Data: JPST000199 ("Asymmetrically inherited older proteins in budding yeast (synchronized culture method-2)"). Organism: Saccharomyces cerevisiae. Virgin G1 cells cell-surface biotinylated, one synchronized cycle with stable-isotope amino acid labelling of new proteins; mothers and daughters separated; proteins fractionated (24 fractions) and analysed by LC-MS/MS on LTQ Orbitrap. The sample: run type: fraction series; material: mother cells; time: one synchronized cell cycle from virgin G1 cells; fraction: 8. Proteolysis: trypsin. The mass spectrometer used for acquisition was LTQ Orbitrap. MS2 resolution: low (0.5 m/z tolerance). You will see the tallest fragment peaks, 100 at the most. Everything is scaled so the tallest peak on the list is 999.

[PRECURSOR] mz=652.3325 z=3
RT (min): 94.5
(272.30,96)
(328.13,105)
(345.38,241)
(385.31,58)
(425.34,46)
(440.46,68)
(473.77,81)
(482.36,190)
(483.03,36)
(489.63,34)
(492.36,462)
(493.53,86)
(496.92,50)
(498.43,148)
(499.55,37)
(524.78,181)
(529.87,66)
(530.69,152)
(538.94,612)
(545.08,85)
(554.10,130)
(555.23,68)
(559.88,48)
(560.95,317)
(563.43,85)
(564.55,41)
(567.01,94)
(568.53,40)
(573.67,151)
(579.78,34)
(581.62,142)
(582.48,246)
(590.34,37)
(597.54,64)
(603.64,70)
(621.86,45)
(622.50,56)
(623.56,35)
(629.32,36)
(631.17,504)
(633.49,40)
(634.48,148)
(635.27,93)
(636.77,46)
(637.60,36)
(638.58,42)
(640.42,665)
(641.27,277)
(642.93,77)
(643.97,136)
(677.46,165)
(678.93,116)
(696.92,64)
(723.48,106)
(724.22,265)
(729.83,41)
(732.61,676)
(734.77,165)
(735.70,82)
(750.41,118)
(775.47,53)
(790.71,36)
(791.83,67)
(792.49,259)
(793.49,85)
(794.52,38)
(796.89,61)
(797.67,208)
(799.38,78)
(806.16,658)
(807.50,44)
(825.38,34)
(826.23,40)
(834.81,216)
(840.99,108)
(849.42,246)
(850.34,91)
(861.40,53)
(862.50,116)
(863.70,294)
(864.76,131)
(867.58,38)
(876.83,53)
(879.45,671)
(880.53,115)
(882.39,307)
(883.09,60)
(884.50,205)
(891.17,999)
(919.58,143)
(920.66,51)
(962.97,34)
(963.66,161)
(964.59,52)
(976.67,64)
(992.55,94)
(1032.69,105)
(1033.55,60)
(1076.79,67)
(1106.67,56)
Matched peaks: 345.38: y3 +GLR, 492.36: y4 +F, 563.43: y5 +A, 677.46: y6 +N, 792.49: y7 +D, 879.45: y8 +S, 440.46: y8++, 992.55: y9 +L, 496.92: y9++, 1106.67: y10 +N, 554.10: y10++, 603.64: y11++ +V, 567.01: y15+++, 750.41: b6, 963.66: b8 +VN, 482.36: b8++, 1076.79: b9 +L, 538.94: b9++, 582.48: b10++ +S, 696.92: b12++ +DN, 732.61: b13++ +A, 806.16: b14++ +F, 834.81: b15++ +G, 891.17: b16++ +L, 775.47: y7-NH3, 631.17: b11-H2O++, 723.48: b13-H2O++, 849.42: b7 or y15++, 493.53: y4 isotope, 564.55: y5 isotope, 793.49: y7 isotope, 880.53: y8 isotope, 964.59: b8 isotope
Best match: C[Carbamidomethyl]PHLEIVNLSDNAFGLR
Match confidence: 0.99
Mods: carbamidomethylation on C1
Mass error: +1.3 ppm
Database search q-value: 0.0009
Source protein: Ran GTPase-activating protein 1 (RNA1, P11745)
Position in protein: 107-123
Observed mass: 1953.976 Da